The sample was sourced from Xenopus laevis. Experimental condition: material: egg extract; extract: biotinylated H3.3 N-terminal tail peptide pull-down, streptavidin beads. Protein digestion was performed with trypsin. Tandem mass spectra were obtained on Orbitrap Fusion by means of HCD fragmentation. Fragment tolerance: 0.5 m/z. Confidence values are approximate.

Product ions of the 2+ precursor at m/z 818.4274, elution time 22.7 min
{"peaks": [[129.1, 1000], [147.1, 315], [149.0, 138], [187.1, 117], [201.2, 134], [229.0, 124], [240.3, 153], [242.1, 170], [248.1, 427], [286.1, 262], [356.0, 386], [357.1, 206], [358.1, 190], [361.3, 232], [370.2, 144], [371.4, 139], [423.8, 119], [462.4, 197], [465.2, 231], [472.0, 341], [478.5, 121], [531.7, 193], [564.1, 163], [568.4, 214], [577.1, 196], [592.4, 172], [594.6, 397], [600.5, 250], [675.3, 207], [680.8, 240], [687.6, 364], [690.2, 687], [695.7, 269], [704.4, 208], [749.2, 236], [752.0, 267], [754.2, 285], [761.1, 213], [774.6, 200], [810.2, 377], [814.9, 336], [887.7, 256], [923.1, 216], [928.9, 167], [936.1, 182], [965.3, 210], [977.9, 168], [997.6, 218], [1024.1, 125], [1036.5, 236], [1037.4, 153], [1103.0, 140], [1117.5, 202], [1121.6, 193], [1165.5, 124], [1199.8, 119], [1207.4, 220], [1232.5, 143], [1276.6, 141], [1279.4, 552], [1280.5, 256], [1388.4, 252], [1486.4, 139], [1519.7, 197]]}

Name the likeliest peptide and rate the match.
DIKDKASETADTITK
P(correct): 99%

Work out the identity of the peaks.
| m/z | ion |
|---|---|
| 129.1 | y1-H2O |
| 147.1 | y1 |
| 201.2 | a2 |
| 229.0 | b2 |
| 248.1 | y2 |
| 361.3 | y3 |
| 462.4 | y4 |
| 472.0 | b4 |
| 577.1 | y5 |
| 600.5 | b5 |
| 704.4 | y13++ |
| 749.2 | y7 |
| 761.1 | y14++ |
| 810.2 | p-NH3++ |
| 965.3 | y9 |
| 1036.5 | y10 |
| 1037.4 | y10 iso1 |
| 1279.4 | y12 |
| 1280.5 | y12 iso1 |
| 1388.4 | b13 |

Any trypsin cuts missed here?
No cut occurred after K3 and K5, so the count is 2.

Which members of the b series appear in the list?
b2, b4, b5 and b13.

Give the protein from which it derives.
Receptor expression-enhancing protein (reep5.L, Q3KQ84), residues 158 to 172.